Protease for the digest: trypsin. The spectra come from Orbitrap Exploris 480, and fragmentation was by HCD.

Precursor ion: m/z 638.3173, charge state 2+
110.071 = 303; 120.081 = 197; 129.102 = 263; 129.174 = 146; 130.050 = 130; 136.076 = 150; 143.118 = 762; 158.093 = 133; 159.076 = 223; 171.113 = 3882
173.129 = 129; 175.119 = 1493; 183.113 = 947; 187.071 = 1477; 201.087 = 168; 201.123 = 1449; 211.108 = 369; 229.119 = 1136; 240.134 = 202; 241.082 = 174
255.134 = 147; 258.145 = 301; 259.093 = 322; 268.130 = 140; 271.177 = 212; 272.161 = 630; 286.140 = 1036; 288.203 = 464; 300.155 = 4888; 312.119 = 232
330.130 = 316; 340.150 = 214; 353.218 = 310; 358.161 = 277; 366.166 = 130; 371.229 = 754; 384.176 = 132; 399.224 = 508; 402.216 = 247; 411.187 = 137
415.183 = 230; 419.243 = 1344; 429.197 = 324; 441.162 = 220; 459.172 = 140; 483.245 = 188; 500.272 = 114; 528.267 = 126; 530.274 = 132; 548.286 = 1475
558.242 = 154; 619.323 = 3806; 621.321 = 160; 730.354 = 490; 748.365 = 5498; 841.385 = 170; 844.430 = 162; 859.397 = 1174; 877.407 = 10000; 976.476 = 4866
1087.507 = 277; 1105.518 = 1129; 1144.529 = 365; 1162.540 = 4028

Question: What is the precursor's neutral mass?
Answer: Applying (m/z − 1.00728) × 2 yields 1274.620 Da.

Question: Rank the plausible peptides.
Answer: LGEVEEAEMLR
Certainty: 99%
Other possibilities: none

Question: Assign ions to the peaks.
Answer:
* 143.118 = a2
* 158.093 = y1-NH3
* 159.076 = internal-GE-CO
* 171.113 = b2
* 175.119 = y1
* 187.071 = internal-GE
* 201.087 = internal-EA
* 201.123 = internal-EV-CO
* 211.108 = internal-EV-H2O
* 229.119 = internal-EV
* 241.082 = internal-EE-H2O
* 259.093 = internal-EE
* 268.130 = internal-GEV-H2O
* 271.177 = y2-NH3
* 272.161 = a3
* 286.140 = internal-GEV
* 288.203 = y2
* 300.155 = b3
* 312.119 = internal-EEA-H2O
* 330.130 = internal-EEA
* 340.150 = internal-EVE-H2O
* 358.161 = internal-EVE
* 371.229 = a4
* 399.224 = b4
* 402.216 = y3-NH3
* 415.183 = internal-GEVE
* 419.243 = y3
* 429.197 = internal-VEEA
* 459.172 = internal-EEAE
* 500.272 = a5
* 528.267 = b5
* 530.274 = y4-H2O
* 548.286 = y4
* 619.323 = y5
* 730.354 = y6-H2O
* 748.365 = y6
* 859.397 = y7-H2O
* 877.407 = y7
* 976.476 = y8
* 1087.507 = y9-H2O
* 1105.518 = y9
* 1144.529 = y10-H2O
* 1162.540 = y10

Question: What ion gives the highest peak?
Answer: What appears at m/z 877.407 is y7, namely the last 7 residues (EEAEMLR), charge 1+.

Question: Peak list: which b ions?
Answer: b2, b3, b4 and b5.

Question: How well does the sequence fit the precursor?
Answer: +1.9 ppm, based on a calculated m/z of 638.3161.

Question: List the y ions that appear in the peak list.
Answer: y1, y2, y3, y4, y5, y6, y7, y8, y9 and y10.